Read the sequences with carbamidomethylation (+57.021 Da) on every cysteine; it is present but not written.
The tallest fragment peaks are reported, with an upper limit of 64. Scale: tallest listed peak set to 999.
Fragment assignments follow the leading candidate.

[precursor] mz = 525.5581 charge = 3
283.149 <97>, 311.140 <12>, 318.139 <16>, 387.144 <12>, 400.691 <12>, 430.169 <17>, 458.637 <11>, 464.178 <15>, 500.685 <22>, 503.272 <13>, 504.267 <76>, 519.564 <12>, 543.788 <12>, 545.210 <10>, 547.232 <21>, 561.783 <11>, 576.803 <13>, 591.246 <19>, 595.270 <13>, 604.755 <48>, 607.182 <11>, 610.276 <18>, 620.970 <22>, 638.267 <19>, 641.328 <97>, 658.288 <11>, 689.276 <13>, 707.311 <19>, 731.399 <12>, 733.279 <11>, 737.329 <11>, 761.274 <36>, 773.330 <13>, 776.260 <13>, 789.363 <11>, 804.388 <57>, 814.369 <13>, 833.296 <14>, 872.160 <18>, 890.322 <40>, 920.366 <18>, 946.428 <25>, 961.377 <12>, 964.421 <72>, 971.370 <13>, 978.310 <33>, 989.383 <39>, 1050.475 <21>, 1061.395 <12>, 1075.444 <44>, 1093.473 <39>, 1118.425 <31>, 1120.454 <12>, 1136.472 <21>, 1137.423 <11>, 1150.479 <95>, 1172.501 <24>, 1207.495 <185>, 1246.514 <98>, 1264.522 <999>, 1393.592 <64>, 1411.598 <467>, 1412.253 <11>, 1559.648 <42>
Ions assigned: 504.267 y4; 641.328 y5 +H; 804.388 y6 +Y; 964.421 y7 +C; 1093.473 y8 +E; 547.232 y8^2+; 1150.479 y9 +G; 1207.495 y10 +G; 1264.522 y11 +G; 1411.598 y12 +F; 311.140 b2 +YF; 1075.444 y8-H2O; 1246.514 y11-H2O; 1393.592 y12-H2O; 283.149 a2; 519.564 precursor-H2O^3+
Best hit: YFGGGECYHEVEK
Reliability: 0.99
PTMs: only the fixed ones; Theoretical neutral mass: 1573.6507 Da; Explained intensity: 74%; Cleavages seen: 9 of 12; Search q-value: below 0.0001; Observed mass: 1573.652 Da

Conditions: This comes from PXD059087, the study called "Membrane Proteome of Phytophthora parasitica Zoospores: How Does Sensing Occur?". The biological material was derived from Phytophthora nicotianae. Conditions of this sample: material: zoospore flagella membrane fraction; time: zoospore stage; medium: V8 liquid medium, then 2% water agar for 7 days, zoospores released in water; extract: membrane-enriched (Mem-PER), SDS-PAGE gel band in-gel tryptic digest. The digestion used trypsin. MS instrument: timsTOF Pro.